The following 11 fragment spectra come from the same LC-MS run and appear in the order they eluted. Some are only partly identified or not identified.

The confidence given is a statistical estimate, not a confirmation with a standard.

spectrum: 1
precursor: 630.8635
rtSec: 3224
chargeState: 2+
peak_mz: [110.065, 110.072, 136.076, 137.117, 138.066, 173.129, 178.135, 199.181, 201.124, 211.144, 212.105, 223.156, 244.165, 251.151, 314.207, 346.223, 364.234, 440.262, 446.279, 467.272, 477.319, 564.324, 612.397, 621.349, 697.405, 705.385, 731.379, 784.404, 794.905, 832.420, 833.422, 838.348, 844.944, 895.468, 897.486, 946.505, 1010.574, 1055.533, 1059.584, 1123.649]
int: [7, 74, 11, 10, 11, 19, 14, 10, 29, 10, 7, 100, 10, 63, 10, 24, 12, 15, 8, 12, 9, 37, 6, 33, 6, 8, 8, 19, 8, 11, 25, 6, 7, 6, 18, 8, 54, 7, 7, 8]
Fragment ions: 467.27 [y5], 564.32 [y6], 621.35 [y7], 784.40 [y8], 897.49 [y9], 1010.57 [y10], 1123.65 [y11], 251.15 [b2], 364.23 [b3], 477.32 [b4], 697.41 [b6], 137.12 [y1-18], 346.22 [b3-18], 223.16 [a2], 110.07 [imm(H)], 136.08 [imm(Y)]
Leading candidate: HLLLYGPPGTGK(+8.01), strong, 90%; or HILLYGPPGTGK(+8.01), very weak, 5%
I/L variants: identical fragment masses.
Precursor mass error: +0.5 ppm
Intensity explained: 66%
Measured neutral mass: 1259.712 Da
Order not fixed by the main ion series: P8-K12

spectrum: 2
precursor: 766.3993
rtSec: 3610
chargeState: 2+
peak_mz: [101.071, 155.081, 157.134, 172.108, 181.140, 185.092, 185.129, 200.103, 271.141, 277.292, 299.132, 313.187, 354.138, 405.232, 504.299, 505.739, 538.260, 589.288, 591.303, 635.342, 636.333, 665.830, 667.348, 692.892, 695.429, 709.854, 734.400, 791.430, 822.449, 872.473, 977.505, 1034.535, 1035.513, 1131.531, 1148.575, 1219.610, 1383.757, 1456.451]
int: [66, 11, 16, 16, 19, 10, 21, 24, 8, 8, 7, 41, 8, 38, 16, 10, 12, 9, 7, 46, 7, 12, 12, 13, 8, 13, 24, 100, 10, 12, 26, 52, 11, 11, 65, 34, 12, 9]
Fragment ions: 181.14 [y1], 405.23 [y3], 504.30 [y4], 635.34 [y5], 791.43 [y7], 977.51 [y8], 1034.54 [y9], 1148.58 [y10], 1219.61 [y11], 709.85 [y13(2+)], 185.13 [b2], 313.19 [b3], 665.83 [y12-17(2+)], 538.26 [b6-17], 157.13 [a2], 172.11 [AQ-28 internal], 200.10 [AQ internal], 271.14 [AQA internal], 101.07 [imm(Q)]
Leading candidate: LAQANGWGVMVSHR(+6.02), very strong, 99%
Precursor mass error: +1.3 ppm
Intensity explained: 76%
Species: Homo sapiens
Measured neutral mass: 1530.784 Da
Order not fixed by the main ion series: G8-V9, S12-H13

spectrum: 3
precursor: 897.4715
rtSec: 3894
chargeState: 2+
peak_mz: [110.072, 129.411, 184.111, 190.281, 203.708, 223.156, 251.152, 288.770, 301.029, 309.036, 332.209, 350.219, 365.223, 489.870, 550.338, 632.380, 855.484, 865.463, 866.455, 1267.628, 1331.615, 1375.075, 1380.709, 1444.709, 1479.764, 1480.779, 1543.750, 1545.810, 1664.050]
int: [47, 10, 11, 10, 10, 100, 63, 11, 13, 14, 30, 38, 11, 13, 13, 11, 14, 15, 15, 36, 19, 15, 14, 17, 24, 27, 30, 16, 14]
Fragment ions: 365.22 [y3], 632.38 [y6], 1331.62 [y13], 1444.71 [y14], 251.15 [b2], 350.22 [b3], 550.34 [b5], 1267.63 [y13-64], 332.21 [b3-18], 223.16 [a2], 865.46 [precursor-64(2+)], 110.07 [imm(H)]
Leading candidate: HIVLSGGSTM(+15.99)YPGLPSR(+6.02), strong, 90%
Precursor mass error: +2.6 ppm
Intensity explained: 61%
Species: Homo sapiens
Measured neutral mass: 1792.928 Da
Order not fixed by the main ion series: H1-I2, G6-Y11, P12-L14, P15-R17

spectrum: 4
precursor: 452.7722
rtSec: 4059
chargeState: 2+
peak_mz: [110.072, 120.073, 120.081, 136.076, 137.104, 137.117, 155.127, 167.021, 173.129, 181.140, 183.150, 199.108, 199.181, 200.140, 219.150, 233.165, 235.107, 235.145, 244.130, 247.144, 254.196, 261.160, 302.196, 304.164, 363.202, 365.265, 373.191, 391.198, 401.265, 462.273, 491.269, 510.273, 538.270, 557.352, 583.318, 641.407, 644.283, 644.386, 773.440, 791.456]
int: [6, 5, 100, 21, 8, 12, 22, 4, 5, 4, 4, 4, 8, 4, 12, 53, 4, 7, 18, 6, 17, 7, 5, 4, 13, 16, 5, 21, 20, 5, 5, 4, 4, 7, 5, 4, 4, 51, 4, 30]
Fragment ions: 155.13 [y1], 254.20 [y2], 401.27 [y3], 557.35 [y5], 644.39 [y6], 791.46 [y7], 261.16 [b2], 137.12 [y1-18], 773.44 [y7-18], 233.17 [a2], 219.15 [VF-28 internal], 235.11 [FS internal], 244.13 [SGV internal], 247.14 [VF internal], 304.16 [GVF internal], 391.20 [FSGV internal], 120.08 [imm(F)]
Leading candidate: IFSGVFVK(+8.01), very strong, 99%
Precursor mass error: -1.2 ppm
Intensity explained: 72%
Species: Homo sapiens
Measured neutral mass: 903.530 Da
Order not fixed by the main ion series: G4-V5

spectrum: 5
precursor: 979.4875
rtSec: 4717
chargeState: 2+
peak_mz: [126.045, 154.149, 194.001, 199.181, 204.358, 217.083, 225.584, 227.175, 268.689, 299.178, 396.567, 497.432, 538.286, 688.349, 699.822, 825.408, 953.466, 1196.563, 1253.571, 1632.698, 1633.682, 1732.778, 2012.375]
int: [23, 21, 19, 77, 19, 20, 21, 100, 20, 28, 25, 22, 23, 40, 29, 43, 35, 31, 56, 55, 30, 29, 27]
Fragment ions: 299.18 [y3], 688.35 [y8], 825.41 [y9], 953.47 [y11], 1196.56 [y13], 1253.57 [y14], 1632.70 [y17], 227.18 [b2], 699.82 [y15-18(2+)], 199.18 [a2], 217.08 [DT internal]
Leading candidate: IIVDTYGGWGAHGGGAFSGK(+8.01), strong, 90%
Precursor mass error: +1.6 ppm
Intensity explained: 65%
Measured neutral mass: 1956.960 Da
Order not fixed by the main ion series: D4-Y6, G8-W9, G10-A11, G13-F17, S18-K20

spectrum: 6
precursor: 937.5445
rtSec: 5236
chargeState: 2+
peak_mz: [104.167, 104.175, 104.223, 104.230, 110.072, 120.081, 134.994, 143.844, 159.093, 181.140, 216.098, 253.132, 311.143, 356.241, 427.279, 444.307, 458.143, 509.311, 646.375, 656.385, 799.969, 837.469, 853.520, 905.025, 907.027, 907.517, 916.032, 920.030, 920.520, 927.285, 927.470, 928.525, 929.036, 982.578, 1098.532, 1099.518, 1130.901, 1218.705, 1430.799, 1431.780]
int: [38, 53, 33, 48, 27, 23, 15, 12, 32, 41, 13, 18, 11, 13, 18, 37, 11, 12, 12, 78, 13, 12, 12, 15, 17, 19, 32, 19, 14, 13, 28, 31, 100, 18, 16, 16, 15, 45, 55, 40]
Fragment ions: 181.14 [y1], 509.31 [y4], 646.38 [y5], 1218.71 [y10], 1430.80 [y12], 444.31 [b4], 656.39 [b6], 982.58 [b9], 427.28 [b4-17], 928.53 [precursor-18(2+)], 929.04 [precursor-17(2+)], 216.10 [TN internal], 110.07 [imm(H)], 120.08 [imm(F)]
Leading candidate: APIR(+6.02)PDIVNFVHTNLR(+6.02), strong, 85%
Precursor mass error: +1.0 ppm
Intensity explained: 48%
Species: Homo sapiens
Measured neutral mass: 1873.074 Da
Order not fixed by the main ion series: A1-R4, P5-D6, I7-N9, F10-V11, T13-L15

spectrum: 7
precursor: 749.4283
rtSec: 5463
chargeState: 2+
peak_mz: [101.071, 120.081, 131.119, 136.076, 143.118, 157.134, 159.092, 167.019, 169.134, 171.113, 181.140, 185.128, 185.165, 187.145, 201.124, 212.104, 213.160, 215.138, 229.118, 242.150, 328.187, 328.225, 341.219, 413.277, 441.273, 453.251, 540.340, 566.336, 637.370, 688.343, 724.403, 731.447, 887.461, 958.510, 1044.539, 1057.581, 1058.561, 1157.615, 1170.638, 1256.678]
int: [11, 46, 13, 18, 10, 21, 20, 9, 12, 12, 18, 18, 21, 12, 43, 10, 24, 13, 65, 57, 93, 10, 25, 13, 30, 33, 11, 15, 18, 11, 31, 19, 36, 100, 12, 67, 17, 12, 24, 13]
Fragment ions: 181.14 [y1], 453.25 [y4], 566.34 [y5], 637.37 [y6], 724.40 [y7], 887.46 [y8], 958.51 [y9], 1057.58 [y10], 1170.64 [y11], 229.12 [b2], 328.19 [b3], 441.27 [b4], 540.34 [b5], 201.12 [a2], 413.28 [a4], 143.12 [VA-28 internal], 157.13 [AL-28 internal], 171.11 [VA internal], 185.13 [AL internal], 185.17 [IV-28 internal], 213.16 [IV internal], 242.15 [ALG internal], 101.07 [imm(Q)], 136.08 [imm(Y)]
Leading candidate: DIVLVAYSALGSQR(+6.02), strong, 90%
Precursor mass error: +8.4 ppm
Intensity explained: 76%
Measured neutral mass: 1496.842 Da
Order not fixed by the main ion series: D1-I2, G11-Q13

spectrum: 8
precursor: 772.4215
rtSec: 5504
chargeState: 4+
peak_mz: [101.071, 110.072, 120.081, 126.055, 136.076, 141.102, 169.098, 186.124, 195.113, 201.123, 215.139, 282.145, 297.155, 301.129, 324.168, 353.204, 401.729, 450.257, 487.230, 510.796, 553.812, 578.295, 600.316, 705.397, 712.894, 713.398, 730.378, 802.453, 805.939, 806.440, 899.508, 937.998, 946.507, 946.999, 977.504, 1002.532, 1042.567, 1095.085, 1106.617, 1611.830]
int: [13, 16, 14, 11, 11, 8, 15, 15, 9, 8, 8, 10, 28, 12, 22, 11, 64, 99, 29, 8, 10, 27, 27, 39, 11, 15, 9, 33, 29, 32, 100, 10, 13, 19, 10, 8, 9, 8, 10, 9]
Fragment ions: 705.40 [y7], 353.20 [y7(2+)], 802.45 [y8], 401.73 [y8(2+)], 899.51 [y9], 450.26 [y9(2+)], 324.17 [b3], 487.23 [b4], 600.32 [b5], 713.40 [b6], 578.30 [b11(2+)], 805.94 [b15(2+)], 946.51 [b18(2+)], 169.10 [b2-18], 938.00 [b18-17(2+)], 195.11 [PP internal], 282.15 [PPS internal], 297.16 [PAQ internal], 301.13 [HY internal], 101.07 [imm(Q)], 110.07 [imm(H)], 136.08 [imm(Y)], 806.44 [b15(2+) M+1]
Leading candidate: VSHYIINSSGPR(+6.02)PPVPPSPAQPPPGVSPSR(+6.02), strong, 90%
Precursor mass error: +2.2 ppm
Intensity explained: 79%
Species: Homo sapiens
Measured neutral mass: 3085.657 Da
Order not fixed by the main ion series: V1-H3, N7-P11, R12-V15, P16-S18, P19-Q21, P24-R30

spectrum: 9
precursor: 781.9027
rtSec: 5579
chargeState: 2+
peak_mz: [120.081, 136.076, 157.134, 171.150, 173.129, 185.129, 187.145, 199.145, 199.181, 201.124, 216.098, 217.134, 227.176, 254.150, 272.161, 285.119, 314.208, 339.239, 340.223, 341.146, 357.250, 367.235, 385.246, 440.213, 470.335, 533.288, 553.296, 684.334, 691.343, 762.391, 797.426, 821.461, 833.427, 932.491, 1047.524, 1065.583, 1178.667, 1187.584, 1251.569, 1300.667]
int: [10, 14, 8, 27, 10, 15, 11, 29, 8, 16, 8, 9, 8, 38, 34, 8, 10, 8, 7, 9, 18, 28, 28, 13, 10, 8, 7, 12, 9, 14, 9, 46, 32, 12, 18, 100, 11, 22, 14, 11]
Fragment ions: 762.39 [y6], 833.43 [y7], 932.49 [y8], 1047.52 [y9], 1251.57 [y11], 199.15 [b2], 1187.58 [y11-64], 1300.67 [y12-64], 171.15 [a2], 120.08 [imm(F)]
Leading candidate: VVIGM(+15.99)DVAASEFFR(+6.02), very strong, 99%
Precursor mass error: +0.2 ppm
Intensity explained: 27%
Species: Homo sapiens
Measured neutral mass: 1561.791 Da
Order not fixed by the main ion series: G4-M5, A9-R14

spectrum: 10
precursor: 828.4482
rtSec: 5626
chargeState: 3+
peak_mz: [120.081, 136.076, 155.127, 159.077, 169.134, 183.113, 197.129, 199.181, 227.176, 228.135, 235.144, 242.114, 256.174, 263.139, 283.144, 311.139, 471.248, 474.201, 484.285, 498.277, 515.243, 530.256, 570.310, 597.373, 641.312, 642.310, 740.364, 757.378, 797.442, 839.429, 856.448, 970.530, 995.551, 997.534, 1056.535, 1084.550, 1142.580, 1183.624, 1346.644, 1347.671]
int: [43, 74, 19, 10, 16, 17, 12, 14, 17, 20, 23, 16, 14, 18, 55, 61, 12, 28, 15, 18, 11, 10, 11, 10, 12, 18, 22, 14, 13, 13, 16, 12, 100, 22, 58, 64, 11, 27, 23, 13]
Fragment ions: 155.13 [y1], 256.17 [y2], 484.29 [y4], 597.37 [y5], 995.55 [y9], 498.28 [y9(2+)], 1142.58 [y10], 228.14 [b2], 530.26 [b5], 757.38 [b7], 856.45 [b8], 740.36 [b7-17], 839.43 [b8-17], 641.31 [PSDVLE internal]
Leading candidate: LNSNTQVVLLSATM(+15.99)PSDVLEVTK(+8.01), strong, 90%
Precursor mass error: +5.9 ppm
Intensity explained: 30%
Species: Homo sapiens
Measured neutral mass: 2482.323 Da
Order not fixed by the main ion series: L1-N2, S3-T5, Q6-V7, L9-T13, P15-V18, E20-V21

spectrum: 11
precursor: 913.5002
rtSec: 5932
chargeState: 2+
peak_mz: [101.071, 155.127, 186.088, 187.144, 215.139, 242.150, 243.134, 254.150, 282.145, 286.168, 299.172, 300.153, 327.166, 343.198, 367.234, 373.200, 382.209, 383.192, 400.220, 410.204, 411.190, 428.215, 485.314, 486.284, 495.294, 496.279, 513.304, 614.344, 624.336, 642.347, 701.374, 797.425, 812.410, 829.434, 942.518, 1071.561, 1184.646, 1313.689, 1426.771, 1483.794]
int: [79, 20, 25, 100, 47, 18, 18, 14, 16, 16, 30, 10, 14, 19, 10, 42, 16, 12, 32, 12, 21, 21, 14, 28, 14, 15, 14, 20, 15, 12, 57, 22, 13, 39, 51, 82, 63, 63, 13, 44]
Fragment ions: 155.13 [y1], 286.17 [y2], 373.20 [y3], 486.28 [y4], 614.34 [y5], 701.37 [y6], 829.43 [y7], 942.52 [y8], 1071.56 [y9], 1184.65 [y10], 1313.69 [y11], 1426.77 [y12], 1483.79 [y13], 215.14 [b2], 343.20 [b3], 400.22 [b4], 513.30 [b5], 642.35 [b6], 812.41 [y7-17], 797.43 [y14-18(2+)], 382.21 [b4-18], 383.19 [b4-17], 495.29 [b5-18], 496.28 [b5-17], 624.34 [b6-18], 187.14 [a2], 186.09 [QG internal], 242.15 [LQ internal], 243.13 [LE internal], 299.17 [LQG internal], 428.22 [QGLE internal], 101.07 [imm(Q)]
Leading candidate: TLQGLEIELQSQLSMK(+8.01), moderate, 65%; or TIQGLEIELQSQLSMK(+8.01), very weak, 25%
I/L variants: identical fragment masses.
Measured neutral mass: 1824.986 Da

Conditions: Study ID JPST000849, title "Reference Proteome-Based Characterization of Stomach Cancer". The sample is from Homo sapiens. enzyme=trypsin. Setup: Q Exactive, HCD.